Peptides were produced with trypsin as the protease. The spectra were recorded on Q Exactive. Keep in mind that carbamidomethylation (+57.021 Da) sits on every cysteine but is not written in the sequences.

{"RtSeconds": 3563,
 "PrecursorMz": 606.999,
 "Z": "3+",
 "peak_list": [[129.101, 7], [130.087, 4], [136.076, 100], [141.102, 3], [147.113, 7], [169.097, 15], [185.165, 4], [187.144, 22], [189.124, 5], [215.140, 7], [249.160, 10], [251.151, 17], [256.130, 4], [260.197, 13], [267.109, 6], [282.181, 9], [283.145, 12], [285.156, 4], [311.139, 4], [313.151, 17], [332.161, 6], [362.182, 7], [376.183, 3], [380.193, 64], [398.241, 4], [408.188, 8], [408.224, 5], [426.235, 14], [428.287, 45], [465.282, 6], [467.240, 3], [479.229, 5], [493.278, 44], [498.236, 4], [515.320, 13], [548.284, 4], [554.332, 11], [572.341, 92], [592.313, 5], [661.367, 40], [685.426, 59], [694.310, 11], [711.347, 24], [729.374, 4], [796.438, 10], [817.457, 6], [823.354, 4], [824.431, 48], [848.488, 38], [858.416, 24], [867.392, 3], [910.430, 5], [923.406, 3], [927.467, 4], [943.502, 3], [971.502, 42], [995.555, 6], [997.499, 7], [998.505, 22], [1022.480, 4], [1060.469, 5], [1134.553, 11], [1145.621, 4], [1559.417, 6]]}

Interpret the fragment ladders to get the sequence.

Precursor at m/z 606.999 and 3+, hence neutral mass 1817.975 Da.

y series, C-terminal residue first, counted from water plus a proton (19.018):
y1 147.113: +128.095 = K
y2 260.197: +113.084 = L/I
y4 428.287: +168.090 = a gap (could be A + P, in either order)
y5 515.320: +87.033 = S
y6 572.341: +57.021 = G
y7 685.426: +113.085 = L/I
y8 848.488: +163.062 = Y
y9 995.555: +147.067 = F
Last y ion to MH+: 823.43 = a gap, left open

b series read N-terminus first; origin at a proton (1.007):
b2 251.151: +250.144 = a gap (could be H + L/I, in either order)
b3 380.193: +129.042 = E
b4 493.278: +113.085 = L/I
b6 661.367: +168.089 = a gap (could be A + P, in either order)
b7 824.431: +163.064 = Y
b8 971.502: +147.071 = F

These singly charged ions give only part of the sequence: [250.144 Da]EL[168.089 Da]YFYLGS[168.090 Da]LK. Read L as L or I.

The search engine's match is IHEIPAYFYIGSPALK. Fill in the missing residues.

250.144 Da is IH, whose residues add up to 250.143.
168.089 Da is PA, whose residues add up to 168.090.
168.090 Da is PA, whose residues add up to 168.090.
The whole peptide comes to 1817.972 Da, against 1817.975 measured.

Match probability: 99%
Ions assigned: 136.08 -> imm(Y); 572.34 -> y6; 380.19 -> b3; 685.43 -> y7; 824.43 -> b7; 428.29 -> y4; 493.28 -> b4; 971.50 -> b8; 661.37 -> b6; 848.49 -> y8; 313.15 -> int. GSPA; 251.15 -> b2; 169.10 -> int. PA; 260.20 -> y2; 515.32 -> y5; 283.15 -> int. YF-CO; 554.33 -> y6-H2O; 249.16 -> y5-H2O(2+); 796.44 -> a7; 282.18 -> int. IPA; 147.11 -> y1; 129.10 -> y1-H2O; 362.18 -> b3-H2O; 465.28 -> a4; 332.16 -> int. PAY; 267.11 -> int. HE; 995.56 -> y9; 479.23 -> int. PAYF; 311.14 -> int. YF; 130.09 -> y1-NH3; 256.13 -> int. SPA; 943.50 -> a8; 141.10 -> int. PA-CO